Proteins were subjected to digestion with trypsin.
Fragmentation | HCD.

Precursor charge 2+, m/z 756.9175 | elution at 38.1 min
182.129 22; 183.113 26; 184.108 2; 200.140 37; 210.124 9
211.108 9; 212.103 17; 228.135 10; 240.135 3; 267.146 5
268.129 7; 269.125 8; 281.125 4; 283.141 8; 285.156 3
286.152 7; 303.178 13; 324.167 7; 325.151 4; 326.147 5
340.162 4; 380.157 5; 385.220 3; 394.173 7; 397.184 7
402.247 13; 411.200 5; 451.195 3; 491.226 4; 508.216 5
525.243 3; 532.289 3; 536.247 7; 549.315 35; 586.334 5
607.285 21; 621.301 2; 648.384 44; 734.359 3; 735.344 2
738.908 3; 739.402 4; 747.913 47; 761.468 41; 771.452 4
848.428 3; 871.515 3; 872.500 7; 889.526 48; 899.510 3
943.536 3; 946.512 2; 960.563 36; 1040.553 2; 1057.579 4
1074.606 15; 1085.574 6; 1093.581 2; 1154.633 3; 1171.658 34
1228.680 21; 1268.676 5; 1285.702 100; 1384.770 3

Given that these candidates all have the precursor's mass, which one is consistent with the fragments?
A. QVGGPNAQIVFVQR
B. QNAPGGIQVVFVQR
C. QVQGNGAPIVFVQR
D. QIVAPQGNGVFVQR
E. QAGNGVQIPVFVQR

The answer is QVGGPNAQIVFVQR, option A. Matched b and y ions: 15 for A, 7 for B, 8 for C, 5 for D and 5 for E.

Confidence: 0.99
Interpreted peaks:
303.178 y2
402.247 y3
549.315 y4
648.384 y5
761.468 y6
889.526 y7
960.563 y8
1074.606 y9
1171.658 y10
586.334 y10^2
1228.680 y11
1285.702 y12
1384.770 y13
228.135 b2
285.156 b3
286.152 y2-17
385.220 y3-17
532.289 y4-17
872.500 y7-17
943.536 y8-17
1057.579 y9-17
1154.633 y10-17
1268.676 y12-17
210.124 b2-18
211.108 b2-17
267.146 b3-18
268.129 b3-17
324.167 b4-18
325.151 b4-17
536.247 b6-17
607.285 b7-17
734.359 b8-18
735.344 b8-17
848.428 b9-17
946.512 b10-18
1093.581 b11-18
200.140 a2
747.913 prec-18^2
184.108 internal PN-28
212.103 internal PN
269.125 internal GPN
283.141 internal PNA
326.147 internal GGPN
340.162 internal GPNA
411.200 internal PNAQ